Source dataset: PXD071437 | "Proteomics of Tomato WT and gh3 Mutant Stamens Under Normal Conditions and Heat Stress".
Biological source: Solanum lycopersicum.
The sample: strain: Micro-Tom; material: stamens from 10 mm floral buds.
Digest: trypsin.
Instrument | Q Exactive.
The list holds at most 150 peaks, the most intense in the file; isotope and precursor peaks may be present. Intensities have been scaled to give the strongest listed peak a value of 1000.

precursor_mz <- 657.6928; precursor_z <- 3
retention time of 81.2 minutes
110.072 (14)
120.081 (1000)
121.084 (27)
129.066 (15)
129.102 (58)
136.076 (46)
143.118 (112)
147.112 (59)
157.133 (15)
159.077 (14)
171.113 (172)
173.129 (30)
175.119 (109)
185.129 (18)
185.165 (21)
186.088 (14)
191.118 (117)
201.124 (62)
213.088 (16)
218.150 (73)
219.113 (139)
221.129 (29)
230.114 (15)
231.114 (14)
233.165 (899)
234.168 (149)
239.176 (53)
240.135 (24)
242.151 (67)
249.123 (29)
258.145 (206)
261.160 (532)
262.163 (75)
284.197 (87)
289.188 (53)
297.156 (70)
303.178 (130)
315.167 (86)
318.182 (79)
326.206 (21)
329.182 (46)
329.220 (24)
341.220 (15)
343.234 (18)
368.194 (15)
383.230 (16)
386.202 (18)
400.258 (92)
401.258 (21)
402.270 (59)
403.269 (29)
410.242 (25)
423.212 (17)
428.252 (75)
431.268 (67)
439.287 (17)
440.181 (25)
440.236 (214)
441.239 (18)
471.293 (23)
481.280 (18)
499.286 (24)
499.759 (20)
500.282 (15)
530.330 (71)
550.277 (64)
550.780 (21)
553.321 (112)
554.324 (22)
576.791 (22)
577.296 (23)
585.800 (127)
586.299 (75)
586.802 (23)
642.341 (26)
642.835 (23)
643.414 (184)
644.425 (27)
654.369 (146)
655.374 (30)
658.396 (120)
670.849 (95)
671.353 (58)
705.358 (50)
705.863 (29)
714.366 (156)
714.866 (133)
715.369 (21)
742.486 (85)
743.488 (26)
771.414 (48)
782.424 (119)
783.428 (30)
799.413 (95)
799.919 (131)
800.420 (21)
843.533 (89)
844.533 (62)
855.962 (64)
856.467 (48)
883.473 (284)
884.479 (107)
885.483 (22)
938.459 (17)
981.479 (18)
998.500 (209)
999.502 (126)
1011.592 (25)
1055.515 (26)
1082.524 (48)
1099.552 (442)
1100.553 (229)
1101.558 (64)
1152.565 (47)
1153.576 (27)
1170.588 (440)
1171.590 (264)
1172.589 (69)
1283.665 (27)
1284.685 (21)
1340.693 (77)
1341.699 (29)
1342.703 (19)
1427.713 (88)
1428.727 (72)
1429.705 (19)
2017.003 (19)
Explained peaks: y1 +R 175.12; y2 +Q 303.18; y3 +H 440.24; y4 +L 553.32; y5 +T 654.37; y6 +Q 782.42; y7 +T 883.47; y8 +D 998.50; y8++ 499.76; y9 +T 1099.55; y9++ 550.28; y10 +A 1170.59; y10++ 585.80; y11 +L 1283.67; y11++ 642.34; y12 +G 1340.69; y12++ 670.85; y13 +S 1427.71; y13++ 714.37; y15++ +GL 799.41; y16++ +I 855.96; b2 +LF 261.16; b4 +IG 431.27; y3-NH3 423.21; y8-NH3 981.48; y9-NH3 1082.52; y10-H2O 1152.57; y10-H2O++ 576.79; y13-H2O++ 705.36; a2 233.17; a4 403.27; int IG-CO 143.12; int LA-CO 157.13; int IG 171.11; int LS-CO 173.13; int LA 185.13; int LS 201.12; int TQ 230.11; int GLS-H2O 240.14; int GLA 242.15; int GLS 258.15; int IGL 284.20; int GLSG 315.17; int FIG 318.18; int SGLA 329.18; H immonium 110.07; F immonium 120.08; F immonium iso1 121.08; a2 iso1 234.17; b2 iso1 262.16; y3 iso1 441.24; y9++ iso1 550.78; y4 iso1 554.32; y10-H2O++ iso1 577.30; y10++ iso1 586.30; y10++ iso2 586.80; y5 iso1 655.37; y12++ iso1 671.35; y13-H2O++ iso1 705.86; y13++ iso1 714.87; y13++ iso2 715.37; y6 iso1 783.43; y15++ iso1 799.92; y15++ iso2 800.42; y16++ iso1 856.47; y7 iso1 884.48; y7 iso2 885.48; y8 iso1 999.50; y9 iso1 1100.55; y9 iso2 1101.56; y10-H2O iso1 1153.58; y10 iso1 1171.59; y10 iso2 1172.59; y12 iso1 1341.70; y12 iso2 1342.70; y13 iso1 1428.73
Peptide: LFIGLSGLATDTQTLHQR
How sure: very high
Mods: none
Molecular formula: C87H143N25O27
Mass error: -1.0 ppm
Matched intensity: 80%
Organism: Solanum lycopersicum
Residues whose order the peaks leave open: L1-F2